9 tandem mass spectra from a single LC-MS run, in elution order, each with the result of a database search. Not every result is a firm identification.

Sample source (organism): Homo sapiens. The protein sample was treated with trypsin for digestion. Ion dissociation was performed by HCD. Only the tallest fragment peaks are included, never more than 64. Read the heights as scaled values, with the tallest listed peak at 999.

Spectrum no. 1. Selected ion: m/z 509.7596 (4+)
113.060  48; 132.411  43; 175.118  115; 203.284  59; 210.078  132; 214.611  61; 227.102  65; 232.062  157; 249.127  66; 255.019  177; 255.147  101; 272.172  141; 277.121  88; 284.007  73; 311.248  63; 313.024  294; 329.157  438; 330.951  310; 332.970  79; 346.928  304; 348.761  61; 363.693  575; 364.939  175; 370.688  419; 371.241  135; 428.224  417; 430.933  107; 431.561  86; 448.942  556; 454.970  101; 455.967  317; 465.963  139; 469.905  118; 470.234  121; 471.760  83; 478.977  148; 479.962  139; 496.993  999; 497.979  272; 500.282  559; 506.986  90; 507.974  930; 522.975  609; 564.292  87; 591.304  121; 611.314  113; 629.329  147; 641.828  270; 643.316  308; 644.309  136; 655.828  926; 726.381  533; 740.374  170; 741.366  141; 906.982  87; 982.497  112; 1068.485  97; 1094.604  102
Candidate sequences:
* RGDVPNRKEEEPEEVPR - 99%
PTMs: none | Error: +0.5 ppm | Bonds covered: 9 of 16
Labelled peaks: 175.118 (y1) | 272.172 (y2) | 371.241 (y3) | 500.282 (y4) | 629.329 (y5) | 726.381 (y6) | 363.693 (y6^2+) | 329.157 (b3) | 428.224 (b4) | 591.304 (b10^2+) | 655.828 (b11^2+) | 469.905 (b12^3+) | 255.147 (y2-NH3) | 611.314 (y5-H2O) | 470.234 (b12^3+ isotope)

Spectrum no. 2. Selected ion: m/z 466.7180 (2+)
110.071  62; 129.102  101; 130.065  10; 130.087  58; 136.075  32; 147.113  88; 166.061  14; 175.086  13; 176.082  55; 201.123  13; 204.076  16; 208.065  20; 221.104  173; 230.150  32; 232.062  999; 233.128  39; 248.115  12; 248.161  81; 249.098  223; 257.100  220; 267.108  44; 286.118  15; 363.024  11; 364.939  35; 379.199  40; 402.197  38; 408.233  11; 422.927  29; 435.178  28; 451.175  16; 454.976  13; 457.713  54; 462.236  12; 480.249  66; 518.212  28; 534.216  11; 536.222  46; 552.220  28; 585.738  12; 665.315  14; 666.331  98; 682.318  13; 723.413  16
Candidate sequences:
* Q[Deamidated]HWTMTK - 99%
PTMs: deamidation on Q1 | Error: -0.8 ppm | Bonds covered: 6 of 6
Labelled peaks: 147.113 (y1) | 248.161 (y2) | 379.199 (y3) | 480.249 (y4) | 666.331 (y5) | 402.197 (y6^2+) | 267.108 (b2) | 129.102 (y1-H2O) | 130.087 (y1-NH3) | 230.150 (y2-H2O) | 462.236 (y4-H2O) | 249.098 (b2-H2O) | 435.178 (b3-H2O) | 536.222 (b4-H2O) | 457.713 (precursor-H2O^2+) | 110.071 (H immonium)

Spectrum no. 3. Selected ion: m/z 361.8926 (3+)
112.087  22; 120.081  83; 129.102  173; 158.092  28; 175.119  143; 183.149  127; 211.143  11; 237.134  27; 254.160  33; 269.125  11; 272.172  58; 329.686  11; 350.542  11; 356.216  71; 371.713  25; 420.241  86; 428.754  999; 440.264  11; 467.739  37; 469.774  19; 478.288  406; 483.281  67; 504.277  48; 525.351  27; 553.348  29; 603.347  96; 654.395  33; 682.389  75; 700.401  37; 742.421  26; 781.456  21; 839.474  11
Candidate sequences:
* KVPRVSLER - 99%
PTMs: none | Error: -0.1 ppm | Bonds covered: 5 of 8
Labelled peaks: 175.119 (y1) | 504.277 (y4) | 603.347 (y5) | 428.754 (y7^2+) | 478.288 (y8^2+) | 158.092 (y1-NH3) | 742.421 (y6-NH3) | 371.713 (y6-NH3^2+) | 839.474 (y7-NH3) | 420.241 (y7-NH3^2+) | 469.774 (y8-NH3^2+) | 211.143 (b2-NH3) | 356.216 (precursor-NH3^3+) | 254.160 (internal PR) | 440.264 (internal PRVS) | 553.348 (internal PRVSL) | 682.389 (internal PRVSLE) | 112.087 (R-NH3 immonium)

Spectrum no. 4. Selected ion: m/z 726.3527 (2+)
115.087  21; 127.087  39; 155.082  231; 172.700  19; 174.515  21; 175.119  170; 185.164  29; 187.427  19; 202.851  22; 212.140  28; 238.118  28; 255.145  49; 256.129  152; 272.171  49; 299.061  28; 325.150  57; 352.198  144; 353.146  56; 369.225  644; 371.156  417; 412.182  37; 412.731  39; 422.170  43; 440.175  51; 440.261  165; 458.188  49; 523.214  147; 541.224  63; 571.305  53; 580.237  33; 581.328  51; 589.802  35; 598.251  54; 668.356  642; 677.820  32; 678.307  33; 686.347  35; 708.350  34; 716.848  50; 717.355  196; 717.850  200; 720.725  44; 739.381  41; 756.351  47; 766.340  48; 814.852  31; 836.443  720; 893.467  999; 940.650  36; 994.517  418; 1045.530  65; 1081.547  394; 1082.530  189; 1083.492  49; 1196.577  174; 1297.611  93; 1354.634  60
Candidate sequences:
* PGTN[Deamidated]STGPAPMAPPR - 99%
PTMs: deamidation on N4 | Error: +2.3 ppm | Bonds covered: 13 of 14
Labelled peaks: 175.119 (y1) | 272.171 (y2) | 369.225 (y3) | 440.261 (y4) | 571.305 (y5) | 668.356 (y6) | 836.443 (y8) | 893.467 (y9) | 994.517 (y10) | 1081.547 (y11) | 1196.577 (y12) | 1297.611 (y13) | 1354.634 (y14) | 677.820 (y14^2+) | 155.082 (b2) | 256.129 (b3) | 371.156 (b4) | 458.188 (b5) | 255.145 (y2-NH3) | 352.198 (y3-NH3) | 238.118 (b3-H2O) | 353.146 (b4-H2O) | 440.175 (b5-H2O) | 541.224 (b6-H2O) | 598.251 (b7-H2O) | 766.340 (b9-H2O) | 127.087 (a2)

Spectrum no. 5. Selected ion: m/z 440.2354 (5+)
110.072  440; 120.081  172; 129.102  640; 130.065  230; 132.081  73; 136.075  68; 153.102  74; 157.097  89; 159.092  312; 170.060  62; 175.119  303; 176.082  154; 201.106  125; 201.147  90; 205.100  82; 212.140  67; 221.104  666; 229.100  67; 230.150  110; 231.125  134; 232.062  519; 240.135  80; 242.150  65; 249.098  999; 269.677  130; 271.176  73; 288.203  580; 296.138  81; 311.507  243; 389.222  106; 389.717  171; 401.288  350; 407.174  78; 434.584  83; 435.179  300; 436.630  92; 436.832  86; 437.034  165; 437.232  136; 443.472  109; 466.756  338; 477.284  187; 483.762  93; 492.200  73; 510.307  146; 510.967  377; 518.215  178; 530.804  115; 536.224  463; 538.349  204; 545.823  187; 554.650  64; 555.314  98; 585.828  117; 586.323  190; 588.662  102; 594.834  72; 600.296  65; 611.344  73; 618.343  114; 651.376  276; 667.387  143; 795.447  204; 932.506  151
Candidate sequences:
* [Gln->pyro-Glu]-QHWTMTKIQKHQEHILR - 99%
PTMs: cyclisation to pyroglutamate on the N-terminus | Error: +1.4 ppm | Bonds covered: 15 of 16
Labelled peaks: 175.119 (y1) | 288.203 (y2) | 401.288 (y3) | 201.147 (y3^2+) | 538.349 (y4) | 269.677 (y4^2+) | 667.387 (y5) | 795.447 (y6) | 932.506 (y7) | 466.756 (y7^2+) | 311.507 (y7^3+) | 530.804 (y8^2+) | 594.834 (y9^2+) | 651.376 (y10^2+) | 434.584 (y10^3+) | 477.284 (y11^3+) | 510.967 (y12^3+) | 554.650 (y13^3+) | 249.098 (b2) | 435.179 (b3) | 536.224 (b4) | 271.176 (y2-NH3) | 389.222 (y6-H2O^2+) | 389.717 (y6-NH3^2+) | 585.828 (y9-H2O^2+) | 586.323 (y9-NH3^2+) | 518.215 (b4-H2O) | 221.104 (a2) | 436.630 (precursor-H2O^5+) | 436.832 (precursor-NH3^5+) | 212.140 (internal TK-H2O) | 230.150 (internal TK) | 242.150 (internal IQ) | 110.072 (H immonium) | 159.092 (W immonium) | 437.034 (precursor-NH3^5+ isotope) | 437.232 (precursor-NH3^5+ 2nd isotope)

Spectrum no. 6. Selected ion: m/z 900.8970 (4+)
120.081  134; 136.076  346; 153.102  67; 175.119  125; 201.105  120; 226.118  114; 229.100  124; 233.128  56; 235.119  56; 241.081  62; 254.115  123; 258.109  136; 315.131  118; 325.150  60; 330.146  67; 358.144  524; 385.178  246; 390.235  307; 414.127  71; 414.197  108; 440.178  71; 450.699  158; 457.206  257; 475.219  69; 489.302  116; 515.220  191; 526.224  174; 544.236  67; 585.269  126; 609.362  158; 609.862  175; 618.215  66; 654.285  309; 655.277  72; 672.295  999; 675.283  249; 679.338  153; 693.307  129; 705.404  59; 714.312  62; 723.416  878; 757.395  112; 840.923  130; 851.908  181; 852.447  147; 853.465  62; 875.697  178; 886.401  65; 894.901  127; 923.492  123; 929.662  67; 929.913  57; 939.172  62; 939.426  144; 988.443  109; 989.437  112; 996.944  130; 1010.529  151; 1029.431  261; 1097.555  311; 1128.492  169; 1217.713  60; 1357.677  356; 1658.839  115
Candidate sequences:
* [Carbamyl]-QGSGSSQPMEVQEGYGFGSGDDPYSSAEPHVSGVK - 90%
PTMs: carbamylation on the N-terminus | Error: +5.7 ppm | Bonds covered: 10 of 34
Labelled peaks: 390.235 (y4) | 489.302 (y5) | 723.416 (y7) | 852.447 (y8) | 923.492 (y9) | 1010.529 (y10) | 1097.555 (y11) | 1357.677 (y13) | 679.338 (y13^2+) | 894.901 (y18^2+) | 996.944 (y20^2+) | 705.404 (y7-H2O) | 886.401 (y18-NH3^2+) | 988.443 (y20-NH3^2+) | 315.131 (internal QEG) | 358.144 (internal PME) | 414.197 (internal VQEG) | 585.269 (internal PMEVQ) | 714.312 (internal PMEVQE) | 120.081 (F immonium) | 136.076 (Y immonium)

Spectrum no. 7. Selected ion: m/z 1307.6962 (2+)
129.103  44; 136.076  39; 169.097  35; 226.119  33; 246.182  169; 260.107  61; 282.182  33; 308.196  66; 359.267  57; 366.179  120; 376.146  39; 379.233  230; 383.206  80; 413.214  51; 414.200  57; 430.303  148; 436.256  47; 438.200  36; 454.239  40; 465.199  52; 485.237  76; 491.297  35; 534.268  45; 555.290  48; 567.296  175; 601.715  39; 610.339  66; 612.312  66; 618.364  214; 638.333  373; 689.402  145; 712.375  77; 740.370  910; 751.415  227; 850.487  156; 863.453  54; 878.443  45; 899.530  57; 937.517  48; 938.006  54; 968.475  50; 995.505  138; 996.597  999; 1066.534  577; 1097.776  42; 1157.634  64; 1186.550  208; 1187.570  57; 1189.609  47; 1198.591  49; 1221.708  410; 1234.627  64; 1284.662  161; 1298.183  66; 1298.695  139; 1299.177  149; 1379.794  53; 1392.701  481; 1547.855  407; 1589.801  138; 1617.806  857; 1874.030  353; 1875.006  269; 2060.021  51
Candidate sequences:
* [Acetyl]-GAAAAATGQPGTAPAGTPGAPPLAGMAIVK - 90%
PTMs: acetylation on the N-terminus | Error: +7.4 ppm | Bonds covered: 11 of 29
Labelled peaks: 246.182 (y2) | 359.267 (y3) | 430.303 (y4) | 618.364 (y6) | 689.402 (y7) | 899.530 (y9) | 996.597 (y10) | 1221.708 (y13) | 1379.794 (y15) | 1547.855 (y17) | 1874.030 (y21) | 937.517 (y21^2+) | 129.103 (y1-H2O) | 366.179 (b5-H2O) | 1298.695 (precursor-H2O^2+) | 1299.177 (precursor-NH3^2+) | 226.119 (internal PAG) | 260.107 (internal AGM) | 282.182 (internal PLA) | 308.196 (internal PPL) | 379.233 (internal APPL) | 436.256 (internal PPLAG) | 567.296 (internal PPLAGM)

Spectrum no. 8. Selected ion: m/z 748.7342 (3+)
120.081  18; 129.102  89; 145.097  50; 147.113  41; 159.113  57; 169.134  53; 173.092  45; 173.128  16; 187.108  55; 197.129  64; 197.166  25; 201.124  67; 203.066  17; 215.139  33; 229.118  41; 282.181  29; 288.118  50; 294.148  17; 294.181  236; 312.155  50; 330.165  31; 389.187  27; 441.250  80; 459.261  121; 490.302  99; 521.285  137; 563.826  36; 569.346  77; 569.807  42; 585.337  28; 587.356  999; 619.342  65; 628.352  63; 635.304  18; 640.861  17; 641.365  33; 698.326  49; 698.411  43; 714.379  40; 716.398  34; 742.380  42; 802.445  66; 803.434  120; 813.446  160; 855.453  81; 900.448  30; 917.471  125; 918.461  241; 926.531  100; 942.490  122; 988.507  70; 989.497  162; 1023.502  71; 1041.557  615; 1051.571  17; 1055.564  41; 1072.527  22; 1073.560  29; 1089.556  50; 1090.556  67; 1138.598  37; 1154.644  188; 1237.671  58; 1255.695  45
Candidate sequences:
* VSLERLDLDLTADSQ[Deamidated]PPVFK - 80%
* VSLERLDLDLTADSQPPVFK as its M+1 isotope - 15%
The 1 Da shift has two readings: isotope or deamidation.
Labelled peaks under the best match: 147.113 (y1) | 294.181 (y2) | 197.129 (y3^2+) | 490.302 (y4) | 587.356 (y5) | 716.398 (y6) | 803.434 (y7) | 918.461 (y8) | 989.497 (y9) | 1090.556 (y10) | 187.108 (b2) | 585.337 (b5) | 698.411 (b6) | 813.446 (b7) | 926.531 (b8) | 1041.557 (b9) | 521.285 (b9^2+) | 1154.644 (b10) | 1255.695 (b11) | 628.352 (b11^2+) | 129.102 (y1-H2O) | 900.448 (y8-H2O) | 1072.527 (y10-H2O) | 282.181 (b3-H2O) | 1237.671 (b11-H2O) | 619.342 (b11-H2O^2+) | 917.471 (b17-H2O^2+) | 159.113 (a2) | 145.097 (internal TA-CO) | 173.092 (internal TA) | 173.128 (internal SL-CO) | 201.124 (internal SL) | 203.066 (internal DS) | 215.139 (internal LT) | 229.118 (internal LD) | 288.118 (internal TAD) | 312.155 (internal SLE-H2O) | 330.165 (internal SLE) | 441.250 (internal PPVF) | 120.081 (F immonium)

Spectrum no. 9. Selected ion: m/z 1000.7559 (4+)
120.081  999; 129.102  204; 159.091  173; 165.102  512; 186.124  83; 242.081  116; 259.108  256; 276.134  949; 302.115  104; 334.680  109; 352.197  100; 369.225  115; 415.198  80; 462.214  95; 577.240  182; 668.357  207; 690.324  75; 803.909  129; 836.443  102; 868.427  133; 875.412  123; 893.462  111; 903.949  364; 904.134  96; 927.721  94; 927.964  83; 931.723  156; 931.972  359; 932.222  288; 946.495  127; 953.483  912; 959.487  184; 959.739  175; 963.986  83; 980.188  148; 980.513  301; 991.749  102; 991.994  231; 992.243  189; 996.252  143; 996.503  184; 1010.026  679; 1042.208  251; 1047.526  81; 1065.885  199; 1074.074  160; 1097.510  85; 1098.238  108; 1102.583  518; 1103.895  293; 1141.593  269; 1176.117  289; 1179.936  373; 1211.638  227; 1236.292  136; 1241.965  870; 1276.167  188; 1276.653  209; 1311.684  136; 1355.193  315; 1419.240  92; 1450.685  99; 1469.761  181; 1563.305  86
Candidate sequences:
* FQWDLNAWTKSAEAFGKIVAERPGTNSTGPAPMAPPR as its M+1 isotope - 90%
PTMs: none | Bonds covered: 24 of 36
Labelled peaks: 369.225 (y3) | 668.357 (y6) | 334.680 (y6^2+) | 836.443 (y8) | 893.462 (y9) | 803.909 (y16^2+) | 868.427 (y17^2+) | 903.949 (y18^2+) | 953.483 (y19^2+) | 1010.026 (y20^2+) | 1074.074 (y21^2+) | 1102.583 (y22^2+) | 1176.117 (y23^2+) | 1211.638 (y24^2+) | 1276.167 (y25^2+) | 1311.684 (y26^2+) | 1355.193 (y27^2+) | 1419.240 (y28^2+) | 946.495 (y28^3+) | 1469.761 (y29^2+) | 1042.208 (y30^3+) | 1065.885 (y31^3+) | 1103.895 (y32^3+) | 1141.593 (y33^3+) | 1179.936 (y34^3+) | 1241.965 (y35^3+) | 931.723 (y35^4+) | 276.134 (b2) | 462.214 (b3) | 577.240 (b4) | 690.324 (b5) | 875.412 (b7) | 1047.526 (b18^2+) | 352.197 (y3-NH3) | 259.108 (b2-NH3) | 996.252 (precursor-NH3^4+) | 186.124 (internal GK) | 302.115 (internal WD) | 415.198 (internal WDL) | 120.081 (F immonium) | 159.091 (W immonium) | 931.972 (y35^4+ isotope) | 932.222 (y35^4+ 2nd isotope) | 996.503 (precursor-NH3^4+ isotope)